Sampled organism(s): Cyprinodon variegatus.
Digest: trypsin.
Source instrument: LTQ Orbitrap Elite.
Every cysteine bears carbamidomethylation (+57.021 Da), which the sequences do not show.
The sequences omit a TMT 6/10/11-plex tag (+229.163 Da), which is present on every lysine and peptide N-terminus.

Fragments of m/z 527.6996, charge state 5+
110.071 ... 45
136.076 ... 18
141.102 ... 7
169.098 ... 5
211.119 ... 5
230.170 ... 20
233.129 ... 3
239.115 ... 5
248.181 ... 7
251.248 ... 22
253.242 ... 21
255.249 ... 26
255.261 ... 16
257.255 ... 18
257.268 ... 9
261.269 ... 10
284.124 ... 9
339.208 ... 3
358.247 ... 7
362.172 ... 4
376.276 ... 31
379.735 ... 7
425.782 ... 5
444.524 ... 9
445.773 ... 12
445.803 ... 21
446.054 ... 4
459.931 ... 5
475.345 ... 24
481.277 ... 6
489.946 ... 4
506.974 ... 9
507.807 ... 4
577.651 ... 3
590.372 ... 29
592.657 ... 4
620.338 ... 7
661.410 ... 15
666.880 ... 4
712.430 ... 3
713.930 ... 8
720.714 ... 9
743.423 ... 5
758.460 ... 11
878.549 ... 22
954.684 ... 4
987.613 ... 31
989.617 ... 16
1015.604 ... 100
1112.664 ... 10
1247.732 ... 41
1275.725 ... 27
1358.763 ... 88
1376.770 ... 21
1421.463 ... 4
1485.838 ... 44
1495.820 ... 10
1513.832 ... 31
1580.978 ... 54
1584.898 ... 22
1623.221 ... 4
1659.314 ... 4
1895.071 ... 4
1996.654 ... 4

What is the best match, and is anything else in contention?
KGAYHPYTHVYTPADVK
Conf.: 98%

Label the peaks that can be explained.
1015.604 b5, 1358.763 b8-H2O, 110.071 imm. H, 1485.838 a9, 1247.732 a7, 376.276 y1, 1513.832 b9, 987.613 a5, 590.372 y3, 1275.725 b7, 475.345 y2, 878.549 b4, 1376.770 b8, 230.170 intact tag, 136.076 imm. Y, 661.410 y4, 758.460 y5, 1112.664 b6, 1495.820 b9-H2O, 720.714 b15^3, 284.124 int. PAD, 141.102 int. PA-CO, 358.247 b3^2, 379.735 y5^2, 211.119 int. TH-CO, 169.098 int. PA, 239.115 int. TH, 362.172 int. PYT, 592.657 b11^3, 339.208 b5^3

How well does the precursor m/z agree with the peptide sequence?
We calculate m/z 527.6988, so the error is +1.6 ppm.

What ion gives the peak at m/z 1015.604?
The ion observed at m/z 1015.604 is b5. It represents the first 5 residues (KGAYH), charge 1+.

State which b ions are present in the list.
b3, b4, b5, b6, b7, b8, b9, b11 and b15.

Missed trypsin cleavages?
1, on the C-terminal side of K1.